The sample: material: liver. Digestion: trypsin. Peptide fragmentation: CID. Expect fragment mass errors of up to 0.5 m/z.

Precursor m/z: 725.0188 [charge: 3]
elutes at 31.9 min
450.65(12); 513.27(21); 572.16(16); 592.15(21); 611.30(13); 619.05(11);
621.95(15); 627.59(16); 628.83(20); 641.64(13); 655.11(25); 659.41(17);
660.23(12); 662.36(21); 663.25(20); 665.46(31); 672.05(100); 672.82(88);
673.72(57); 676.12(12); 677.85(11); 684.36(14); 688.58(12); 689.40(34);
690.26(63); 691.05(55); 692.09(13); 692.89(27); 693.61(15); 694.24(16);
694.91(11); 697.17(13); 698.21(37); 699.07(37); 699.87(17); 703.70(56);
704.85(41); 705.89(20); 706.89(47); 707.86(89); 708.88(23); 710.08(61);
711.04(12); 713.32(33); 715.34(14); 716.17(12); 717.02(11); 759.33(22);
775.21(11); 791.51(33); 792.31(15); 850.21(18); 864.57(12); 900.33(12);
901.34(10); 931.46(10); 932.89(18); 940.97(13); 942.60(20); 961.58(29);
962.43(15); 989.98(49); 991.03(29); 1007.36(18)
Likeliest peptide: (cam)-HGGPADEERHVGDLGNVTAGK (confidence 35%) / H(cam)GGPADEERHVGDLGNVTAGK (confidence 5%)
Measured neutral mass: 2172.035 Da
Fragment ions, taking the likeliest candidate: 759.33: y8, 931.46: y10, 662.36: y13²⁺, 791.51: y15²⁺, 932.89: y18²⁺, 961.58: y19²⁺, 989.98: y20²⁺, 592.15: b6, 621.95: b11²⁺, 707.86: b13²⁺, 572.16: b10²⁺ or y6-NH3, 850.21: b8 or b16²⁺